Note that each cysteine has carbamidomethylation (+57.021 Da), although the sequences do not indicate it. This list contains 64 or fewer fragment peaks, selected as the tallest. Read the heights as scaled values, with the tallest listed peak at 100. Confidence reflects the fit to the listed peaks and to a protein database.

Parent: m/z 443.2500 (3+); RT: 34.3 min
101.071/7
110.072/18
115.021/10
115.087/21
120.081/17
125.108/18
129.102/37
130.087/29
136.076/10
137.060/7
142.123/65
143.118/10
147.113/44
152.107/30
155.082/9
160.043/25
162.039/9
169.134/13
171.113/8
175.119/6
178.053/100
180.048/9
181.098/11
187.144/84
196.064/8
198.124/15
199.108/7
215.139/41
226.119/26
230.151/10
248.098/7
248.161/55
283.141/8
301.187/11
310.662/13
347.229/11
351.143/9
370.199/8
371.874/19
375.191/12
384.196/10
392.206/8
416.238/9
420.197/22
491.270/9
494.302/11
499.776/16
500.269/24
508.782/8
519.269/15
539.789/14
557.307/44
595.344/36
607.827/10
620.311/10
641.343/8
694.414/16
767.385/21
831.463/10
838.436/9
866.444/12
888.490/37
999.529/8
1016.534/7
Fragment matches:
- y1 +K, 147.11
- y2 +T, 248.16
- y3 +V, 347.23
- y4 +F, 494.30
- y5 +T, 595.34
- y6 +V, 694.41
- y7 +H, 831.46
- y7++, 416.24
- y8 +G, 888.49
- y9 +Q, 1016.53
- y9++, 508.78
- y10++ +P, 557.31
- y10+++, 371.87
- y11++ +T, 607.83
- b2 +LT, 215.14
- b9++, 491.27
- y1-H2O, 129.10
- y1-NH3, 130.09
- y2-H2O, 230.15
- y9-NH3, 999.53
- y9-H2O++, 499.78
- y9-NH3++, 500.27
- a2, 187.14
- int TP-CO, 171.11
- int TP-H2O, 181.10
- int PQ-CO, 198.12
- int TP, 199.11
- int PQ, 226.12
- int PQG, 283.14
- int PQGH, 420.20
- int PQGHV, 519.27
- int PQGHVT, 620.31
- immonium Q, 101.07
- immonium H, 110.07
- immonium F, 120.08
Rank 1: LTPQGHVTFVTK (confident)
Modified residues: none
Calculated monoisotopic mass: 1326.7296 Da
Precursor error: -1.1 ppm
Matched intensity: 60%
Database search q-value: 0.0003
Observed mass: 1326.728 Da

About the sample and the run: For digestion, trypsin was used. Spectra from Q Exactive, fragmentation method HCD.